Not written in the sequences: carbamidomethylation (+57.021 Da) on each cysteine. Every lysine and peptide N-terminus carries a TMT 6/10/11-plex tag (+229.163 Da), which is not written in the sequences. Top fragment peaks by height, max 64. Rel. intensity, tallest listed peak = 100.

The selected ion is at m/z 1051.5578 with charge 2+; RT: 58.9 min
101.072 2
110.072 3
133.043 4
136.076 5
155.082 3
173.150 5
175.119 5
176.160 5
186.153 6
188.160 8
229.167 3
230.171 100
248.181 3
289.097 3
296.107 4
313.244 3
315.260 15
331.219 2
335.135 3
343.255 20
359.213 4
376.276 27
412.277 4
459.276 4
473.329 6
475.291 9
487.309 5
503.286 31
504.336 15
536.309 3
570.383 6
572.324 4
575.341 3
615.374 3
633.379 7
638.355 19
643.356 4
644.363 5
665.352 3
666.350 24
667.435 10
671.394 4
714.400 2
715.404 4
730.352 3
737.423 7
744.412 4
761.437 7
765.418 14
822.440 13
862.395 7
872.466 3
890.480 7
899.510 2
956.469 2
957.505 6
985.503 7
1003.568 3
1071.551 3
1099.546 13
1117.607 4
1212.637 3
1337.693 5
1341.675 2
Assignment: LCYVGYNIEQEQK
Chance of being right: 99%
PTMs: only the fixed ones
Intensity explained: 75%
Bond coverage: 12 of 12
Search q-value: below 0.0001
Order not fixed by the main ion series: none
Explained peaks: 376.276 [y1], 504.336 [y2], 633.379 [y3], 761.437 [y4], 890.480 [y5], 1003.568 [y6], 1117.607 [y7], 1337.693 [y9], 343.255 [b1], 503.286 [b2], 666.350 [b3], 765.418 [b4], 822.440 [b5], 985.503 [b6], 1099.546 [b7], 1212.637 [b8], 1341.675 [b9], 487.309 [y2-NH3], 615.374 [y3-H2O], 744.412 [y4-NH3], 872.466 [y5-H2O], 315.260 [a1], 475.291 [a2], 638.355 [a3], 737.423 [a4], 957.505 [a6], 1071.551 [a7], 335.135 [int GYN], 101.072 [Q immonium], 133.043 [C(cam) immonium], 136.076 [Y immonium], 230.171 [cleaved tag]

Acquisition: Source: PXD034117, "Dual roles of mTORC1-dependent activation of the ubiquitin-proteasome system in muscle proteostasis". Source species: Mus musculus. Experimental condition: material: skeletal muscle. Cleavage enzyme: trypsin. Measurements were performed with Q Exactive HF as the instrument.